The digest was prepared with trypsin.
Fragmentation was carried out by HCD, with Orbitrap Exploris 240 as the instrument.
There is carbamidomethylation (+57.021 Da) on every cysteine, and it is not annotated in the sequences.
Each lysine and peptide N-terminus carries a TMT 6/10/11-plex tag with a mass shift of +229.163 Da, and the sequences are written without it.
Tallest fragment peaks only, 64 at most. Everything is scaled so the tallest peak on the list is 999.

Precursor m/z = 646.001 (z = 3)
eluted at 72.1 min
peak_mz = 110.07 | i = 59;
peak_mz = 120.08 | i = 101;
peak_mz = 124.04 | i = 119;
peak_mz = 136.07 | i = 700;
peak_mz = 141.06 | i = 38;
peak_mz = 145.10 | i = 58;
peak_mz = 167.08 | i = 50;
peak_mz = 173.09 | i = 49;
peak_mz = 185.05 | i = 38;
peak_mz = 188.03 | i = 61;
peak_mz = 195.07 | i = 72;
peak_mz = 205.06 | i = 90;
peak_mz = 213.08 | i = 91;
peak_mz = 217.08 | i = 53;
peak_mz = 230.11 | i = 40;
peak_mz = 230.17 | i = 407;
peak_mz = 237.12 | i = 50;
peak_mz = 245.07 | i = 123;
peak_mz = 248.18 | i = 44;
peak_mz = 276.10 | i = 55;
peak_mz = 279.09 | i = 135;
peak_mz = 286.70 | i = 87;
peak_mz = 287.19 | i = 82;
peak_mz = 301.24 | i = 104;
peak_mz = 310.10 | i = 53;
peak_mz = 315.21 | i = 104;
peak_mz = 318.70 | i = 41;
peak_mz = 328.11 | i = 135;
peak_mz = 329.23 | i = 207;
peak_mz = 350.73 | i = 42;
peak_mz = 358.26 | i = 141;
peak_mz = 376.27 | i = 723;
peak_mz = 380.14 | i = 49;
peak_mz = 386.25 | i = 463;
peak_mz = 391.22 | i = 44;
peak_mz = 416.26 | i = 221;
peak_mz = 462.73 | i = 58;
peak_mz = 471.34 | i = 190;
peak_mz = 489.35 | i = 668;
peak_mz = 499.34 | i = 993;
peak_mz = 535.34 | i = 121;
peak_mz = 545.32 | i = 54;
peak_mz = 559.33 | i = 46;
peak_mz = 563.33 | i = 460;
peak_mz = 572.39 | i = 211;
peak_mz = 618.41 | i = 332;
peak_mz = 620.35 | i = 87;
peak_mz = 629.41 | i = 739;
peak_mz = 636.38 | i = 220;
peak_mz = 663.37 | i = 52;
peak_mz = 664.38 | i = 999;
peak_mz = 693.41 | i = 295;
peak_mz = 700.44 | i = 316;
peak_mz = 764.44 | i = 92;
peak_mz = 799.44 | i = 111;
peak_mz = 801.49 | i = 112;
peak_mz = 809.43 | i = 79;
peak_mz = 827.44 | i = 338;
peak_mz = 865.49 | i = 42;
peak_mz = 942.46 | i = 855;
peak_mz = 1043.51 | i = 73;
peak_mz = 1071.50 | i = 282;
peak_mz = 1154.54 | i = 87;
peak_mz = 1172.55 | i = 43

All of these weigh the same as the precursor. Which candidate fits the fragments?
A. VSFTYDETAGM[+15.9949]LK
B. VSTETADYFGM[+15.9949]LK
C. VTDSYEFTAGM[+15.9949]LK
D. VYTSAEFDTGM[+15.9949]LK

VSFTYDETAGM[+15.9949]LK, listed as A.

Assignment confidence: confident
Ion assignments:
120.08: Imm-F
136.07: Imm-Y
145.10: TA-CO internal
173.09: TA internal
205.06: GM[+15.9949] internal
217.08: DE-CO internal
230.11: TAG internal
230.17: tag ion
245.07: DE internal
276.10: AGM[+15.9949] internal
279.09: YD internal
286.70: y3-CH4SO^2+
301.24: a1
318.70: y3^2+
329.23: b1
358.26: y1-H2O
376.27: y1
380.14: TYD internal
416.26: b2
471.34: y2-H2O
489.35: y2
535.34: a3
545.32: b3-H2O
563.33: b3
572.39: y3-CH4SO
629.41: y4-CH4SO
636.38: y3
664.38: b4
693.41: y4
700.44: y5-CH4SO
764.44: y5
799.44: a5
801.49: y6-CH4SO
809.43: b5-H2O
827.44: b5
865.49: y6
942.46: b6
1043.51: a7
1071.50: b7
1154.54: b8-H2O
1172.55: b8